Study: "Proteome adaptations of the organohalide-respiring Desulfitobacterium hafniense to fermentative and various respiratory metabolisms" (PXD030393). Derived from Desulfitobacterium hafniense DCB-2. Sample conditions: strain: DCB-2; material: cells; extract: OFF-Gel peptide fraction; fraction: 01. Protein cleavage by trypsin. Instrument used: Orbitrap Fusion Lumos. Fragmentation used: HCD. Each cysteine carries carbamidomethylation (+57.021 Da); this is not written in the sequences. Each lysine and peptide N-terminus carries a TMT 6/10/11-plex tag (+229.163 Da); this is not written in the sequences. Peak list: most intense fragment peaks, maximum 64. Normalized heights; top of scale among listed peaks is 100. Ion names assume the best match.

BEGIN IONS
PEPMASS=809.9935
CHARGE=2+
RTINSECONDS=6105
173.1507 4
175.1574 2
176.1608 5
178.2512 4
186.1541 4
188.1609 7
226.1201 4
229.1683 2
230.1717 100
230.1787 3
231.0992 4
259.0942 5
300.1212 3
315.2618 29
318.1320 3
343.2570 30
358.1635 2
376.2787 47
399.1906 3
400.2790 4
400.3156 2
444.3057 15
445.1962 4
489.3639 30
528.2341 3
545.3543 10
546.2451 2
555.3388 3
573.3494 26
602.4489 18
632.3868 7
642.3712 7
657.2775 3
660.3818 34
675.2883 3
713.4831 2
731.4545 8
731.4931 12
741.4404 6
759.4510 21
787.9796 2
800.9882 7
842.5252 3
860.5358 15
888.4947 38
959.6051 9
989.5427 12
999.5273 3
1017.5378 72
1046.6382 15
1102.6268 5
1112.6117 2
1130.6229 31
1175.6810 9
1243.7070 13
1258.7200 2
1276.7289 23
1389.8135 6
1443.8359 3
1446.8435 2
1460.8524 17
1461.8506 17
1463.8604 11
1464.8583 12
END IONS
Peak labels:
376.2787 y1 +K
489.3639 y2 +I
602.4489 y3 +I
731.4931 y4 +E
860.5358 y5 +E
959.6051 y6 +V
1046.6382 y7 +S
1175.6810 y8 +E
1276.7289 y9 +T
343.2570 b1 +I
444.3057 b2 +T
573.3494 b3 +E
660.3818 b4 +S
759.4510 b5 +V
888.4947 b6 +E
1017.5378 b7 +E
1130.6229 b8 +I
1243.7070 b9 +I
713.4831 y4-H2O
842.5252 y5-H2O
1258.7200 y9-H2O
555.3388 b3-H2O
642.3712 b4-H2O
741.4404 b5-H2O
999.5273 b7-H2O
1112.6117 b8-H2O
315.2618 a1
545.3543 a3
632.3868 a4
731.4545 a5
989.5427 a7
1102.6268 a8
800.9882 precursor-H2O 2+
231.0992 internal TE
259.0942 internal EE
300.1212 internal TES-H2O
318.1320 internal TES
358.1635 internal VEE
445.1962 internal ESVE
230.1717 cleaved tag
Likeliest peptide: ITESVEEIIK
Estimated probability: 99%
Lower-ranked matches: n/a
Modified residues: only the fixed ones
Elemental formula: C67[13C]8H129N13[15N]2O23
Monoisotopic mass: 1617.9595 Da
Cleavages seen: 9 of 9
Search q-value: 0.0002
Species: Desulfitobacterium hafniense
Observed mass: 1617.972 Da
Order taken from the database: none